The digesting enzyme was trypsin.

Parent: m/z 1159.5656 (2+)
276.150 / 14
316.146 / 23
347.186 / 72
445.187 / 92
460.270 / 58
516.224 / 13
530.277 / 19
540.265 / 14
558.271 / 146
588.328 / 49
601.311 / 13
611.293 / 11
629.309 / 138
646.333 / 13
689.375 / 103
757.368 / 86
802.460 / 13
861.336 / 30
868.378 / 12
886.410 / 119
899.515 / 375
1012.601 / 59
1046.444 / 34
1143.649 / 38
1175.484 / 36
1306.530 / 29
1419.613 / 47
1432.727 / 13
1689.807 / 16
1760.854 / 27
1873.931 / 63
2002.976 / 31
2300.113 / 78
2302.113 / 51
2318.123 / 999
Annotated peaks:
276.150  y2 +EK
347.186  y3 +A
460.270  y4 +I
588.328  y5 +Q
689.375  y6 +T
802.460  y7 +I
899.515  y8 +P
1012.601  y9 +L
1143.649  y10 +M
1432.727  y12 +C[Carbamidomethyl]E
1689.807  y14 +QE
1760.854  y15 +A
1873.931  y16 +I
2002.976  y17 +E
316.146  b3 +SDI
445.187  b4 +E
558.271  b5 +I
629.309  b6 +A
757.368  b7 +Q
886.410  b8 +E
1046.444  b9 +C[Carbamidomethyl]
1175.484  b10 +E
1306.530  b11 +M
1419.613  b12 +L
540.265  b5-H2O
611.293  b6-H2O
530.277  a5
2318.123  parent
Suggested sequence: SDIEIAQEC[Carbamidomethyl]EMLPITQIAEK
Est. probability: 99%
Competing matches: none
Mods: carbamidomethylation on C9 | Molecular formula: C98H164N24O36S2 | Theoretical neutral mass: 2317.1181 Da | Precursor error: -0.6 ppm | Intensity explained: 93% | Bond coverage: 16 of 19 | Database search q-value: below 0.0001